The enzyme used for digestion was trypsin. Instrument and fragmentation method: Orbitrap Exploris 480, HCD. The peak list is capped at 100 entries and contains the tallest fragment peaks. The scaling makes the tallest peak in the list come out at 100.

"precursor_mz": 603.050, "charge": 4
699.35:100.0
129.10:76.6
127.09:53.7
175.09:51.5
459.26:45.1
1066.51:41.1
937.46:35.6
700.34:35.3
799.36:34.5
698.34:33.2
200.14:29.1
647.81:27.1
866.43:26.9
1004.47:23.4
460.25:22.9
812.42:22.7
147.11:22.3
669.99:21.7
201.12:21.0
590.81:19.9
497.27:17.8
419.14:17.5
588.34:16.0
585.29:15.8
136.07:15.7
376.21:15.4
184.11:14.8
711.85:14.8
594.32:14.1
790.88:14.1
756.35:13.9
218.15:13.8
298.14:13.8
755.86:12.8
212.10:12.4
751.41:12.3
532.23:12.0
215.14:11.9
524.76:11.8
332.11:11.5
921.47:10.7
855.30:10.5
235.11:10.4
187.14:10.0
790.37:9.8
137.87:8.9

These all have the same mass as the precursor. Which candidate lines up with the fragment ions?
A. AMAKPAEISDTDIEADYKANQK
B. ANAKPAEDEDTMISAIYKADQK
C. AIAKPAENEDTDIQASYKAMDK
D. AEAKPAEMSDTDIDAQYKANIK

Answer: A
b and y ions with a match: 16 for A, 1 for B, 1 for C and 2 for D.

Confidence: 99%
Peak labels: {"147.11": "y1+", "460.25": "y4+", "588.34": "y5+", "751.41": "y6+", "376.21": "y6++", "866.43": "y7+", "937.46": "y8+", "1066.51": "y9+", "647.81": "y11++", "698.34": "y12++", "755.86": "y13++", "799.36": "y14++", "1004.47": "y18++", "669.99": "y18+++", "699.35": "b7+", "812.42": "b8+", "129.10": "y1-H2O+", "524.76": "y9-H2O++", "790.37": "y14-H2O++", "175.09": "a2+", "200.14": "internal-AK", "201.12": "internal-IS", "332.11": "internal-DTD", "419.14": "internal-SDTD", "136.07": "Y immonium"}